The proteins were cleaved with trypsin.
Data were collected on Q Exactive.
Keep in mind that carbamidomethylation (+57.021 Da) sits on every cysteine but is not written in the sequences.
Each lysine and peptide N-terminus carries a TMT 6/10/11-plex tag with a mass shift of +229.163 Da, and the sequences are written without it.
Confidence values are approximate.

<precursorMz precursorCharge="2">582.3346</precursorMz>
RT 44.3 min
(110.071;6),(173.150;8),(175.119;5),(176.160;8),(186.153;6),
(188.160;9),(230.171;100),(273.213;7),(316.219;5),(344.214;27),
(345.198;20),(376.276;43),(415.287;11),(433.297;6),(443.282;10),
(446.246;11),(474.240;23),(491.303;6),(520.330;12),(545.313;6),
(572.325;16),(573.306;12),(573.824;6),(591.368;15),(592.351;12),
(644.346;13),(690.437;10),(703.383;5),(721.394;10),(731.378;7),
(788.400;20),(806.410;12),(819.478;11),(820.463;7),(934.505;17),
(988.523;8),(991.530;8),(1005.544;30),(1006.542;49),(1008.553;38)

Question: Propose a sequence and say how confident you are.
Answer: DEVASGK
Confidence: 99%

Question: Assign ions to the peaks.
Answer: {"intact tag": 230.171, "y(1)": 376.276, "b(2)": 474.240, "b(1)": 345.198, "b(6)": 788.400, "y(4)": 591.368, "b(4)": 644.346, "y(3)": 520.330, "b(3)": 573.306, "y(2)-H2O": 415.287, "y(6)": 819.478, "a(2)": 446.246, "y(5)": 690.437, "b(5)": 731.378, "y(2)": 433.297, "p-NH3^2+": 573.824, "a(3)": 545.313, "a(5)": 703.383}

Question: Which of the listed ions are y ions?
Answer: y1, y2, y3, y4, y5 and y6.

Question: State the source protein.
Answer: Fumarate hydratase, mitochondrial (FUM1, P08417), residues 104 to 110.

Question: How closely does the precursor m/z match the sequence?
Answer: The computed m/z is 582.3373; the error is therefore -4.6 ppm.

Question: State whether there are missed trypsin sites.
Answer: Zero missed sites.